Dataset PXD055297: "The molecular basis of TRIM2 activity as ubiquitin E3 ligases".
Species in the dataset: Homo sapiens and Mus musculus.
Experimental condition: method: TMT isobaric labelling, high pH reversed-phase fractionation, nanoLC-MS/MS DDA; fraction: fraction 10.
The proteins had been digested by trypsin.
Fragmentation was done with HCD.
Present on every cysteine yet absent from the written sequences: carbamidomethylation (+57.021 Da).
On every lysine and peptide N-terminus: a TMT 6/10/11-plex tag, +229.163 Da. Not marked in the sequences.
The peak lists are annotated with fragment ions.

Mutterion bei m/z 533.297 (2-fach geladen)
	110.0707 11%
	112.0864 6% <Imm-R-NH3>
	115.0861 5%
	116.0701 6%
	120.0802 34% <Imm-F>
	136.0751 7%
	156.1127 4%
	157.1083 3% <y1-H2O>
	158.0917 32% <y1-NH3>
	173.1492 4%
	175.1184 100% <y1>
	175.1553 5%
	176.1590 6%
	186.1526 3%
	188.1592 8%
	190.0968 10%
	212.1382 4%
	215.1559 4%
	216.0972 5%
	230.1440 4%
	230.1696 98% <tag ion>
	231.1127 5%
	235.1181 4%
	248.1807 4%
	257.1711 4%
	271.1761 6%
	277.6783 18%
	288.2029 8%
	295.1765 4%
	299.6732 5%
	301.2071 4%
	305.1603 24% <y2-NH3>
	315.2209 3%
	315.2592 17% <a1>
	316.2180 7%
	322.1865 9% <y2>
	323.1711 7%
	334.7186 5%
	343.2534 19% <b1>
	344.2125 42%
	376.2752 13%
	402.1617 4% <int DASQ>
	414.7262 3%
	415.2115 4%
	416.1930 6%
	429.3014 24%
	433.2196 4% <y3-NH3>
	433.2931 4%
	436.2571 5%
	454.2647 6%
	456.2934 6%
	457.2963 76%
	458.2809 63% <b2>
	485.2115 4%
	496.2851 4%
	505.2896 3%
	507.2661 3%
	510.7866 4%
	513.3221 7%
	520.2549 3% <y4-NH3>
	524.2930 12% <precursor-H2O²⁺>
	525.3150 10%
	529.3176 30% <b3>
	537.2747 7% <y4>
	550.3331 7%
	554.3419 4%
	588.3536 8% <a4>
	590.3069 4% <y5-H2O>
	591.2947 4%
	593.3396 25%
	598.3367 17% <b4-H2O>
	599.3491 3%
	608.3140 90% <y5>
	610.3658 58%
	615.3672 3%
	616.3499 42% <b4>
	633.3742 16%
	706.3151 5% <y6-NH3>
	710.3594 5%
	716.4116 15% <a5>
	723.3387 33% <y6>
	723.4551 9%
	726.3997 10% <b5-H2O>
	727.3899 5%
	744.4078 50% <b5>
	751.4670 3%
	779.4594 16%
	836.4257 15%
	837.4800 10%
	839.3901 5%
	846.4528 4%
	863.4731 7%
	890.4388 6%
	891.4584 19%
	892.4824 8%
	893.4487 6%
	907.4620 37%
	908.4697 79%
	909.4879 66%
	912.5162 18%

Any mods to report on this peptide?
Nope.

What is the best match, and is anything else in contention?
IDASQFR
ID confidence: 98%

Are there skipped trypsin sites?
No.

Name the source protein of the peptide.
TBC1 domain family member 9B (TBC1D9B, Q66K14, Homo sapiens), residues 859 to 865; it is shared, with other genes numbering 1.